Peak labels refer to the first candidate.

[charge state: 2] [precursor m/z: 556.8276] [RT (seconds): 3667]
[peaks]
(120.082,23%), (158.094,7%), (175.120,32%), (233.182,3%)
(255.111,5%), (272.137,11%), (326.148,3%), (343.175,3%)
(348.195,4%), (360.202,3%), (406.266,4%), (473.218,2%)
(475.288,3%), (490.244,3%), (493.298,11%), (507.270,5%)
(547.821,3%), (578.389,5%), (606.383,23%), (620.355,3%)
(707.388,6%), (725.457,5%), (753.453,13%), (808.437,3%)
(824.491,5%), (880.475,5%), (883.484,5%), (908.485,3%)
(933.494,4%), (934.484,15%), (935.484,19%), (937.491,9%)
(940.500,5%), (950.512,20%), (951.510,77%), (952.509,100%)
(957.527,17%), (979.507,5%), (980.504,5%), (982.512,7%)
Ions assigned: imm. F = 120.082, y1-NH3+ = 158.094, y1+ = 175.120, y2-NH3+ = 272.137, y3-NH3+ = 343.175, internal-SLF = 348.195, y3+ = 360.202, b1+ = 406.266, b2-H2O+ = 475.288, y4-NH3+ = 490.244, b2+ = 493.298, y4+ = 507.270, precursor-H2O++ = 547.821, a3+ = 578.389, b3+ = 606.383, y5+ = 620.355, y6+ = 707.388, a4+ = 725.457, b4+ = 753.453, b5+ = 824.491
Assignment: [TMTpro]-TSLFANR (prob. 99%)
Calculated mass: 1111.6310 Da
Intensity explained: 36%
Protein: Arf-GAP with GTPase, ANK repeat and PH domain-containing protein 2 (Agap2, Q3UHD9)
Species: Mus musculus
Stretches of unproven order: none

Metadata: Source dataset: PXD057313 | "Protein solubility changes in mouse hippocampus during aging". The sample is from Mus musculus. Hippocampal tissue fractions run on short gels, in-gel trypsin digestion, TMT18-plex labelling, pooled, basic pH RP fractionation, nano C18 90 min gradient LC-MS/MS on Orbitrap Exploris 480, data-dependent HCD. Sample details: run type: fraction series; material: hippocampus; fraction: 6. Digestion protease: trypsin. Setup: Orbitrap Exploris 480, HCD.